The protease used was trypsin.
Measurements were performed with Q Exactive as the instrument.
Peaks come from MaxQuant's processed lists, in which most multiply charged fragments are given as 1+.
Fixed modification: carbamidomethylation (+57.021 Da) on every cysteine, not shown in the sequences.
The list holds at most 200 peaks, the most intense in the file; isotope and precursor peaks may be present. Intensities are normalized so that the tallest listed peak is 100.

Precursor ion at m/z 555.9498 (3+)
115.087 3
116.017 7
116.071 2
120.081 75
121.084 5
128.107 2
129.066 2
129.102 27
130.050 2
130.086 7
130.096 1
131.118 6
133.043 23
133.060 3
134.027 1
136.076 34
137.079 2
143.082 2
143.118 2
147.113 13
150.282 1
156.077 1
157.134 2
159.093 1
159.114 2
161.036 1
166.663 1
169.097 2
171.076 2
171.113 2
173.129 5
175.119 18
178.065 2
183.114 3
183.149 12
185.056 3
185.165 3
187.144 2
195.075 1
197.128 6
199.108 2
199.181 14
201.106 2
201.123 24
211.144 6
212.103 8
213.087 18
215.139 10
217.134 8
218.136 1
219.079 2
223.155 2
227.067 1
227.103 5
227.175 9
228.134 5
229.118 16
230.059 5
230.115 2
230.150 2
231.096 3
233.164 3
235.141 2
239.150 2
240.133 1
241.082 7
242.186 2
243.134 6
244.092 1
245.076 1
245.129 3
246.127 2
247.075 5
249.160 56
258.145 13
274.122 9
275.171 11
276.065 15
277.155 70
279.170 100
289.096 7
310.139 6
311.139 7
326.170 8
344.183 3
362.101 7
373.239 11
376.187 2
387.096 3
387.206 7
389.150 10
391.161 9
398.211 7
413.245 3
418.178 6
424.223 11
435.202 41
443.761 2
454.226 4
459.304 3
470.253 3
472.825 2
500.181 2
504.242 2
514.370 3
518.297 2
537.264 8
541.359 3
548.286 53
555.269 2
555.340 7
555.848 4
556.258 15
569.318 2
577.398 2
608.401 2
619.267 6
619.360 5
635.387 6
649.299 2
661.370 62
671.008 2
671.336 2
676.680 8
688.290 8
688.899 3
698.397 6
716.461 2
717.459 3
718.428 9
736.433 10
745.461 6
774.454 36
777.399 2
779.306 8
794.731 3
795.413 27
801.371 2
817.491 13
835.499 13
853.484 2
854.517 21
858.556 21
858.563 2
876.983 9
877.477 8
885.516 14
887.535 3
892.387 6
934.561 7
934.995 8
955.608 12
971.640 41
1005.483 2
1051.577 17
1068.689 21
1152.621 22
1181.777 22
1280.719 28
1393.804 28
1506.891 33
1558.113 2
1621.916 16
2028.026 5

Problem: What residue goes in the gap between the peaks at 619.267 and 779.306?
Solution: A difference of 160.039 is observed; it matches cysteine (C) with carbamidomethylation, residue mass 160.031.

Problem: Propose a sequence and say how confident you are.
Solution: VEFQDCLLLLCQK
Confidence: 99%

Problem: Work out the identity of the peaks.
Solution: y_1 (147.113); y_2 (275.171); y_3 (435.202); y_4 (548.286); y_5 (661.370); y_6 (774.454); y_7 (887.535); b_2 (229.118); b_3 (376.187); b_4 (504.242); b_5 (619.267); b_6 (779.306); b_7 (892.387); y_1-H2O (129.102); y_1-NH3 (130.086); y_2-NH3 (258.145); y_3-NH3 (418.178); a_2 (201.123); int CLL (387.206); int DCL (389.150); int FQD (391.161); immonium F (120.081); immonium C(cam) (133.043); immonium F isotope (121.084)

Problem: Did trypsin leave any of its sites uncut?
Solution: Missed cleavages: none.

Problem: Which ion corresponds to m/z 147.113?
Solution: That's y_1 at m/z 147.113, in other words the last residue (K), charge 1+.

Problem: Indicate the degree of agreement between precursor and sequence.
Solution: A theoretical m/z of 555.9495 puts the error at +0.6 ppm.

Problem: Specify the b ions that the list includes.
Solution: b2, b3, b4, b5, b6 and b7.